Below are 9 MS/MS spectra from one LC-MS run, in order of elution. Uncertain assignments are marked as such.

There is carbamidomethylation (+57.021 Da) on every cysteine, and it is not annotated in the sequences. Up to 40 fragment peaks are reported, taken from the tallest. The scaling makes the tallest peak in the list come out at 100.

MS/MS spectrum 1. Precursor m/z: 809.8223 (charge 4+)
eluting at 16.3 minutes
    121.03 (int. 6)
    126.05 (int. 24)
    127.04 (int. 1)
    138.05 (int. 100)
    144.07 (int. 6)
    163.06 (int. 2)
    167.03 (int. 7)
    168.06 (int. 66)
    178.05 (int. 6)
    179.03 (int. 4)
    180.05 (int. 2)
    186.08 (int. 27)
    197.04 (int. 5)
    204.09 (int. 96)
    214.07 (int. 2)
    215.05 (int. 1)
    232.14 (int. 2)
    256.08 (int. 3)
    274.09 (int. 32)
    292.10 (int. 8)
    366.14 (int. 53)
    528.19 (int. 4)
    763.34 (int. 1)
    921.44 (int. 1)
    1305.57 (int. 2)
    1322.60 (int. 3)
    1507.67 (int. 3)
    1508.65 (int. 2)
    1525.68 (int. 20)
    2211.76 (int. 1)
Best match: unidentified

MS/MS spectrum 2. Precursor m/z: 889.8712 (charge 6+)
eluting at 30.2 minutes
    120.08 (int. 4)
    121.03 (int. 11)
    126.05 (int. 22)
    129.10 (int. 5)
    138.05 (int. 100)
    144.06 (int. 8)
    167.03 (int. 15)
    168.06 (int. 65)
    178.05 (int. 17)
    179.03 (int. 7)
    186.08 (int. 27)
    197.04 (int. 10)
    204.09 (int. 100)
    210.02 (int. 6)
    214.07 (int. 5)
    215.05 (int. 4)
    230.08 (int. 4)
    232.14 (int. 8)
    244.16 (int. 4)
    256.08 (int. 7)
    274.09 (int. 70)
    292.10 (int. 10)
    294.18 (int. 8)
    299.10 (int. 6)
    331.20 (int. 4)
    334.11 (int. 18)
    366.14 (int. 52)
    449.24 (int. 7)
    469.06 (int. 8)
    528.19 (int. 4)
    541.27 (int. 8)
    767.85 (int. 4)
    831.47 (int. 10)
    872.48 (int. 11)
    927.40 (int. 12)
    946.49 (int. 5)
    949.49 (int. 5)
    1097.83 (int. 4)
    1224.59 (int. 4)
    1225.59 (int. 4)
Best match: unknown

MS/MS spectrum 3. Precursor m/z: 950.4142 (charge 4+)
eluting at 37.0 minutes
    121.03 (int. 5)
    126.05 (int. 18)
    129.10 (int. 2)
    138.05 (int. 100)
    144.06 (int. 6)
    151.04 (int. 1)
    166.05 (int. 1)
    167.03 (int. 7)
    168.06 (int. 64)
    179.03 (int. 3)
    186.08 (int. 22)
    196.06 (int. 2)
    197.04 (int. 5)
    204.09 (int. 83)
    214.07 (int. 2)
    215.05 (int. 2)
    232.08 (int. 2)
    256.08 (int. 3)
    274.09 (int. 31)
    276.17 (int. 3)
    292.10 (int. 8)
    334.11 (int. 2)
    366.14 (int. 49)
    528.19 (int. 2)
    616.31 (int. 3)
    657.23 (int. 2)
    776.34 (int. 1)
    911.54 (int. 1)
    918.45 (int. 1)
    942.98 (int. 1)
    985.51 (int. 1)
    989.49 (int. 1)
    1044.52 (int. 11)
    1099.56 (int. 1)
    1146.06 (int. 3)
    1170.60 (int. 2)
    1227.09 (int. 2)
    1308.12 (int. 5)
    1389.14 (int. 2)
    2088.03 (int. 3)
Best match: KVCLDCPLLAPLN[+1913.6770]DTR, probability 90%
Peak identities: 138.05 [HexNAc fragment oxonium]; 204.09 [HexNAc oxonium]; 168.06 [HexNAc-2H2O oxonium]; 366.14 [HexHexNAc oxonium]; 274.09 [NeuAc-H2O oxonium]; 186.08 [HexNAc-H2O oxonium]; 1044.52 [Y1++]; 292.10 [NeuAc oxonium]; 144.06 [HexNAc fragment oxonium]; 1308.12 [Y4++]; 276.17 [y2]; 1146.06 [Y2++]; 2088.03 [Y1]; 616.31 [b5]; 1227.09 [Y3++]; 528.19 [Hex2HexNAc oxonium]; 1170.60 [b10]; 1389.14 [Y5++]; 657.23 [HexHexNAcNeuAc oxonium]; 1099.56 [b9]; 942.98 [Y0++]; 776.34 [b6]

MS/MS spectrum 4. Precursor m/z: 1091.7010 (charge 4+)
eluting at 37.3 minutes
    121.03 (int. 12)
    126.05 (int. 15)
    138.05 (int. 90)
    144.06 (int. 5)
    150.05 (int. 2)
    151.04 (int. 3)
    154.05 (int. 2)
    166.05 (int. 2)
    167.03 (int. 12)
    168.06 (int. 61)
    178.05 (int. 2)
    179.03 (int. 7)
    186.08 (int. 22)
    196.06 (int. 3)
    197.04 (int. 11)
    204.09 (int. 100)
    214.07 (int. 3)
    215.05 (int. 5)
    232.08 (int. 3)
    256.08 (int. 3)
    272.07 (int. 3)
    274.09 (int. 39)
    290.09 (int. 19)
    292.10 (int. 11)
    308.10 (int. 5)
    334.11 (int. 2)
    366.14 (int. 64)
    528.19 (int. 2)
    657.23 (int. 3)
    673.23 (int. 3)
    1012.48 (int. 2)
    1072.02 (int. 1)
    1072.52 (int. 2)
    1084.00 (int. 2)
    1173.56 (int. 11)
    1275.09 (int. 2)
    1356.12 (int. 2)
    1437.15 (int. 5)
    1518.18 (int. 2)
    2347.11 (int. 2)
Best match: no reliable match

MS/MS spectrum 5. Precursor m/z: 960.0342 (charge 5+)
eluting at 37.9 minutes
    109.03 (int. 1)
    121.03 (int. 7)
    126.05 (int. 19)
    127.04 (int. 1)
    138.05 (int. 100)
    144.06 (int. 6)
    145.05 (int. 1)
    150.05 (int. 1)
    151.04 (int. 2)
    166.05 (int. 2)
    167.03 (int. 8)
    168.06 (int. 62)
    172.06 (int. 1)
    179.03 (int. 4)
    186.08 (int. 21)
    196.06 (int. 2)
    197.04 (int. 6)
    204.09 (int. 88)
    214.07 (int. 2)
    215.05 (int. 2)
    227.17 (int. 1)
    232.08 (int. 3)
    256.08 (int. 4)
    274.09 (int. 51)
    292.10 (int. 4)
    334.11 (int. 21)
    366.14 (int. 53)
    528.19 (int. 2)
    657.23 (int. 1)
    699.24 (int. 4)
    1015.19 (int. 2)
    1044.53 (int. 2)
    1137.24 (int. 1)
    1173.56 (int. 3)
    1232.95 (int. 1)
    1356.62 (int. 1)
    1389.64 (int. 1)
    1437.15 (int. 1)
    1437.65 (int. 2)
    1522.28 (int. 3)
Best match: no peptide assigned

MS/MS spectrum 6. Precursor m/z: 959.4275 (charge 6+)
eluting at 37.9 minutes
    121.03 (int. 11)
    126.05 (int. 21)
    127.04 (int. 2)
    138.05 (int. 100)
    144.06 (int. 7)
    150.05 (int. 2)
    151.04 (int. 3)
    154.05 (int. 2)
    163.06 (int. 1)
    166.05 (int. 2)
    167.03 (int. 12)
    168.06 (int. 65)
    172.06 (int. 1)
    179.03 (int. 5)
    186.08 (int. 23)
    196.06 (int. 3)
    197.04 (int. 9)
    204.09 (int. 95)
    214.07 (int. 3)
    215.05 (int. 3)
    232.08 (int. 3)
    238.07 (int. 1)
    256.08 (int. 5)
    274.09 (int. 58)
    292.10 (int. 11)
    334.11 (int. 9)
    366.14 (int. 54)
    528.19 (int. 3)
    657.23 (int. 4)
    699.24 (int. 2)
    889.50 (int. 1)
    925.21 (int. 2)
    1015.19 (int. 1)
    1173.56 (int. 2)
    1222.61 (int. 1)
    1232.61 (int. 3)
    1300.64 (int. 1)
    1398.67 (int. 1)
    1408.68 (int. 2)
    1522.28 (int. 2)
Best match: unidentified

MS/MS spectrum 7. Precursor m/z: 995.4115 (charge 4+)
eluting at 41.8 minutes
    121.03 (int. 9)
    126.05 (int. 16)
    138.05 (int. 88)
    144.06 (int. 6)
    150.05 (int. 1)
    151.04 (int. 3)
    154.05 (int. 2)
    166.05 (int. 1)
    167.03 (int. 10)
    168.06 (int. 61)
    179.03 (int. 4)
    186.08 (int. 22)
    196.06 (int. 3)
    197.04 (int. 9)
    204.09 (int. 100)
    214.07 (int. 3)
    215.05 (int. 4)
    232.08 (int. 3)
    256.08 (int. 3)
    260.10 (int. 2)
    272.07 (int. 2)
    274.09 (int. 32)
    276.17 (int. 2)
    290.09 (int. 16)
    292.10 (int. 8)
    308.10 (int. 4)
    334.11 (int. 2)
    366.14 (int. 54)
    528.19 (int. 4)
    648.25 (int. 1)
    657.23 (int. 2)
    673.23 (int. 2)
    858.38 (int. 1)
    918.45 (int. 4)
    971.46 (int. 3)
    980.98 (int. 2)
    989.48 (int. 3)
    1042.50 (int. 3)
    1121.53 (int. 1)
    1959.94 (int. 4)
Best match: unassigned

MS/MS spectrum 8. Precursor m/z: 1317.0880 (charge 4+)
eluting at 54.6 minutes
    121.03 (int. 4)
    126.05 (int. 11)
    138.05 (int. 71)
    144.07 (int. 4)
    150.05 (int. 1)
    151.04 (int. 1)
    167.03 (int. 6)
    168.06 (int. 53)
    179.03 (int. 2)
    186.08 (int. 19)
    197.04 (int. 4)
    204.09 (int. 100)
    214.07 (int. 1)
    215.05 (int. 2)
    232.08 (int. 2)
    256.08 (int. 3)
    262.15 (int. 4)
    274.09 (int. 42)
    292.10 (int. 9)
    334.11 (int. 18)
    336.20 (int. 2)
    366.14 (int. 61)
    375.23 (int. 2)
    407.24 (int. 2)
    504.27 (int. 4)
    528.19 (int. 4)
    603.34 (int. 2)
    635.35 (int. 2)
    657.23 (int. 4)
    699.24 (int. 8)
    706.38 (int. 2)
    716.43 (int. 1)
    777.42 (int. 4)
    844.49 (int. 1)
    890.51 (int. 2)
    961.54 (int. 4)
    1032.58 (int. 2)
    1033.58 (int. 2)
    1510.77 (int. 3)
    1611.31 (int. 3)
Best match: no reliable match

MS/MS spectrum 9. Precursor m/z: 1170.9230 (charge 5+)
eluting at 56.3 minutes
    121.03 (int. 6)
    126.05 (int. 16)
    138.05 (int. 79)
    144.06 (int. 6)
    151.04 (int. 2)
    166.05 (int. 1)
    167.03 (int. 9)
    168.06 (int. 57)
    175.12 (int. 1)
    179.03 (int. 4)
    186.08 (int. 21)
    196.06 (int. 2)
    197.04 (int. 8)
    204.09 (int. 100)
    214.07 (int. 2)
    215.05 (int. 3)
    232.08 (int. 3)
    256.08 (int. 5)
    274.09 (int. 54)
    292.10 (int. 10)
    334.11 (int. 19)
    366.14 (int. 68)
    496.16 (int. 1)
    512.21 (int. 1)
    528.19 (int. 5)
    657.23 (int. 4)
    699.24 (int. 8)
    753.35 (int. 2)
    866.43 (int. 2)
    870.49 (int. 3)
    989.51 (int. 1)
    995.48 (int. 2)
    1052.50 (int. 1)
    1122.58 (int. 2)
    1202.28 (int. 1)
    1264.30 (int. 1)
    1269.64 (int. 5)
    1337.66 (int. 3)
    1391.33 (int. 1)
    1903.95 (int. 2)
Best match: GDTHTQILEGLSFN[+2245.7990]LTELAEAQIHDGFQHLLR selected as M+1, probability 90%
Peak identities: 204.09 [HexNAc oxonium]; 138.05 [HexNAc fragment oxonium]; 366.14 [HexHexNAc oxonium]; 168.06 [HexNAc-2H2O oxonium]; 274.09 [NeuAc-H2O oxonium]; 186.08 [HexNAc-H2O oxonium]; 292.10 [NeuAc oxonium]; 144.06 [HexNAc fragment oxonium]; 1269.64 [Y1+++]; 528.19 [Hex2HexNAc oxonium]; 657.23 [HexHexNAcNeuAc oxonium]; 870.49 [y7]; 1903.95 [Y1++]; 995.48 [b9]; 1122.58 [y9]; 866.43 [b8]; 753.35 [b7]; 512.21 [b5]; 175.12 [y1]; 989.51 [y17++]; 1052.50 [b10]; 1391.33 [Y3+++]

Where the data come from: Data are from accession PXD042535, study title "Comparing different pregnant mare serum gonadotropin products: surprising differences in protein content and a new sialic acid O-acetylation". The sample was prepared from Equus caballus. Conditions of this sample: material: pregnant mare serum gonadotropin product; product: company A. Digestion of the proteins employed trypsin. The peptides were measured on Q Exactive.